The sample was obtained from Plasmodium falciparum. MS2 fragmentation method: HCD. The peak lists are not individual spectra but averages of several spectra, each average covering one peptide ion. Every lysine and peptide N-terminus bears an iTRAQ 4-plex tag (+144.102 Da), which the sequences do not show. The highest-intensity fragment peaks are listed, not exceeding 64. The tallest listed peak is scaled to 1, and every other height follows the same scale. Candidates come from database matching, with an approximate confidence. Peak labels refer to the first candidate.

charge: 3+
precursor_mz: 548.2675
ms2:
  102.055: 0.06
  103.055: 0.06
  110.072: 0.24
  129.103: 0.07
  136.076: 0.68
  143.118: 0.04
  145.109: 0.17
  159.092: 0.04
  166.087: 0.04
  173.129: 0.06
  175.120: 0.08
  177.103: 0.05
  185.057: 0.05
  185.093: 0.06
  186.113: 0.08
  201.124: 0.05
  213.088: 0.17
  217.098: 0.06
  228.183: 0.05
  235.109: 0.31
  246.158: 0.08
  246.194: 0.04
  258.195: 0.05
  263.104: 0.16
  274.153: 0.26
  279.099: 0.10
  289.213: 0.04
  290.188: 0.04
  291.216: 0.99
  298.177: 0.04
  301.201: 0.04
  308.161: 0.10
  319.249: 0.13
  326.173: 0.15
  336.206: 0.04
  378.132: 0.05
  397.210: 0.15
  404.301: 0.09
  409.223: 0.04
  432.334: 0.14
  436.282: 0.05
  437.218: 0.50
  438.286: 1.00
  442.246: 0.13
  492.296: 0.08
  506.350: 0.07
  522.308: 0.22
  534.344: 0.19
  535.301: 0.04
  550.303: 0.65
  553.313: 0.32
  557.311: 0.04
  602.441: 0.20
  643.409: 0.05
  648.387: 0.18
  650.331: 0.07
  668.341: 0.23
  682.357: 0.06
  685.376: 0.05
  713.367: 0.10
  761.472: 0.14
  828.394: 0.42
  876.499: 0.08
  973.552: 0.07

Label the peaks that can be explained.
y1 at 291.216, y2 at 438.286, y3 at 553.313, y4 at 668.341, b1 at 274.153, b2 at 437.218, b3 at 550.303, b4 at 713.367, b5 at 828.394, y3-H2O at 535.301, y4-H2O at 650.331, a1 at 246.158, a2 at 409.223, a3 at 522.308, a4 at 685.376, DF-CO internal at 235.109, DF internal at 263.104, YD internal at 279.099, DFD internal at 378.132, immonium E at 102.055, immonium Y at 136.076, tag ion at 145.109

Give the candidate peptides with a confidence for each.
EYLYDFDDFK
Confidence: firm, 99%

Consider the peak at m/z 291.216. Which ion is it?
m/z 291.216, ion y1, the last residue (K), charge 1+.

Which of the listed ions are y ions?
y1, y2, y3 and y4.